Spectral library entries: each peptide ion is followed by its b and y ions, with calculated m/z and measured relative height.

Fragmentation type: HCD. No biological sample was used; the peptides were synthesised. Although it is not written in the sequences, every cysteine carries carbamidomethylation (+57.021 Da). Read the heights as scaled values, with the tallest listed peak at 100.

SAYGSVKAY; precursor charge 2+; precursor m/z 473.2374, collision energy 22
394.203[100] y7(2+)
787.398[84] y7
624.335[83] y6
159.076[36] b2
567.314[19] y5
322.140[16] b3
182.081[15] y1
764.394[11] b8
253.118[8] y2
381.213[8] y3
480.282[7] y4
379.161[5] b4
429.721[4] y8(2+)
693.357[3] b7
466.193[2] b5
565.262[2] b6
858.436[2] y8
382.701[1] b8(2+)

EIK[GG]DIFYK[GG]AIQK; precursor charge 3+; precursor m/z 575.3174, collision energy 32
864.494[100] y6
701.430[98] y5
459.293[68] y4
147.113[43] y1
388.255[34] y3
275.171[29] y2
1011.562[29] y7
432.751[23] y6(2+)
741.409[23] y10(2+)
506.285[14] y7(2+)
351.219[10] y5(2+)
713.383[10] b5
860.451[10] b6
243.140[9] b3(2+)
620.340[7] y9(2+)
1124.646[7] y8
485.272[6] b3

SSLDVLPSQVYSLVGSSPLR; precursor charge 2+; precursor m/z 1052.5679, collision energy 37
1489.801[100] y14
403.182[45] b4
1078.589[23] y10
616.341[19] y6
915.526[14] y9
175.071[13] b2
502.251[13] b5
1602.885[13] y15
715.410[11] y7
1177.658[11] y11
385.256[8] y3
175.119[6] y1
1392.748[6] y13
288.155[5] b3
828.494[5] y8
472.288[4] y4
1305.716[4] y12
559.320[3] y5
615.335[2] b6
1701.953[2] y16

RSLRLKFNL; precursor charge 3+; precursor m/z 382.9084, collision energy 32
508.312[100] b8(2+)
377.756[52] b6(2+)
257.166[51] b4(2+)
451.290[46] b7(2+)
313.708[34] b5(2+)
132.102[33] y1
626.410[16] b5
357.224[10] b3
244.140[7] b2
452.292[4] y7(2+)
513.326[4] b4

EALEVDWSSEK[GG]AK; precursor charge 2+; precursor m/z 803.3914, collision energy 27
1064.501[100] y8
1163.569[59] y9
949.474[48] y7
763.394[47] y6
1292.612[34] y10
443.214[25] b4
201.087[24] b2
676.362[23] y5
314.171[21] b3
703.352[13] y11(2+)
460.288[9] y3
589.330[6] y4
657.309[6] b6
542.282[5] b5
843.388[5] b7
147.113[4] y1
218.150[4] y2
646.810[4] y10(2+)
1405.696[4] y11
582.288[3] y9(2+)
930.420[3] b8